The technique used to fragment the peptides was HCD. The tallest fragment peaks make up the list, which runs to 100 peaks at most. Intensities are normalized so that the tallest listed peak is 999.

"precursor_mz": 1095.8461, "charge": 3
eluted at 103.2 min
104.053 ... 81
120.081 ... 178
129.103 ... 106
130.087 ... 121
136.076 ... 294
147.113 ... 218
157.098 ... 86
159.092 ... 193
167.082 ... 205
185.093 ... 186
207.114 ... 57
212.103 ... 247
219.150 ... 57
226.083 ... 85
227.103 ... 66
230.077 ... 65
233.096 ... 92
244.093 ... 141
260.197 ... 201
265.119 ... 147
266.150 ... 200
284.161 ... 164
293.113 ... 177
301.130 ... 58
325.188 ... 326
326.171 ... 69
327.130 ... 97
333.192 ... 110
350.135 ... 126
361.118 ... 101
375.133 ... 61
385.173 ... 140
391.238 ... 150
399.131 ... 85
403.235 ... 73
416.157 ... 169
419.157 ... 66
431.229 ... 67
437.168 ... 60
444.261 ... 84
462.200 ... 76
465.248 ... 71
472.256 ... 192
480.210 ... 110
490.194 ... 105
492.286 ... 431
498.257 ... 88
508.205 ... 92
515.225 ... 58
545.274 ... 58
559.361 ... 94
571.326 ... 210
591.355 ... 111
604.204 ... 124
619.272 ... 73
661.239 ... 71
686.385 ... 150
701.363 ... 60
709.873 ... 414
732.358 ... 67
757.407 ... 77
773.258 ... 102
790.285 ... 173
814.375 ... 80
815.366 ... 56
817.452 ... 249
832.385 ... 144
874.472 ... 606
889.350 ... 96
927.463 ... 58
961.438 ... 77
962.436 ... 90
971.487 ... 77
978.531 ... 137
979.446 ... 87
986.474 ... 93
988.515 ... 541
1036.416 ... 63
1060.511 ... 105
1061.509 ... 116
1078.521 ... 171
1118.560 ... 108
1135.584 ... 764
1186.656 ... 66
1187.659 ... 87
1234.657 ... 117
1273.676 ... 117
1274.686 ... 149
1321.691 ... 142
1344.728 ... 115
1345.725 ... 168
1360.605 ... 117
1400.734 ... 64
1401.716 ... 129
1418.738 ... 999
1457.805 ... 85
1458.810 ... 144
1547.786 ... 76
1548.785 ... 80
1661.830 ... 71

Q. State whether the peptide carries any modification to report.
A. No, none to report.

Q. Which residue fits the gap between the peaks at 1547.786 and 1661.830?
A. Subtraction gives 114.044, which matches the residue mass of asparagine (N) (114.043).

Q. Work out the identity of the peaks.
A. {"y1+ +K": 147.113, "y2+ +L": 260.197, "y3+ +M": 391.238, "y4+ +T": 492.286, "y5+ +V": 591.355, "y7+ +PE": 817.452, "y8+ +G": 874.472, "y9+ +N": 988.515, "y10+ +F": 1135.584, "y11+ +V": 1234.657, "y12+ +S": 1321.691, "y13+ +P": 1418.738, "y13++": 709.873, "y14+ +E": 1547.786, "y15+ +N": 1661.830, "b2+ +YE": 293.113, "b3+ +G": 350.135, "b4+ +S": 437.168, "b5+ +A": 508.205, "b8+ +PNL": 832.385, "b9+ +F": 979.446, "b10+ +V": 1078.521, "y1-H2O+": 129.103, "y1-NH3+": 130.087, "y9-NH3+": 971.487, "y10-NH3+": 1118.560, "y13-H2O+": 1400.734, "y13-NH3+": 1401.716, "y13-NH3++": 701.363, "b4-H2O+": 419.157, "b5-H2O+": 490.194, "b8-H2O+": 814.375, "b8-NH3+": 815.366, "b9-H2O+": 961.438, "b9-NH3+": 962.436, "b10-H2O+": 1060.511, "a2+": 265.119, "a5+": 480.210, "int(PS-CO)": 157.098, "int(PS-H2O)": 167.082, "int(PS)": 185.093, "int(PN)": 212.103, "int(NE-H2O)": 226.083, "int(EP)": 227.103, "int(ND)": 230.077, "int(TM)": 233.096, "int(NE)": 244.093, "int(PSV-H2O)": 266.150, "int(PSV)": 284.161, "int(WN)": 301.130, "int(PNL)": 325.188, "int(PEV)": 326.171, "int(NDM)": 361.118, "int(MNE)": 375.133, "int(WND)": 416.157, "int(PSVF)": 431.229, "int(PNLF)": 472.256, "int(VWND)": 515.225, "int(PSVFN)": 545.274, "int(PNLFV)": 571.326, "int(PNLFVW)": 757.407, "imm(M)": 104.053, "imm(F)": 120.081, "imm(Y)": 136.076, "imm(W)": 159.092, "b10-H2O+ 13C": 1061.509, "y14+ 13C": 1548.785}

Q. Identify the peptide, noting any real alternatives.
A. YEGSAPNLFVWNDMNEPSVFNGPEVTMLK, probability 0.99

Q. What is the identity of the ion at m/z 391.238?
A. m/z 391.238 is identified as y3+, representing the last 3 residues (MLK), charge 1+.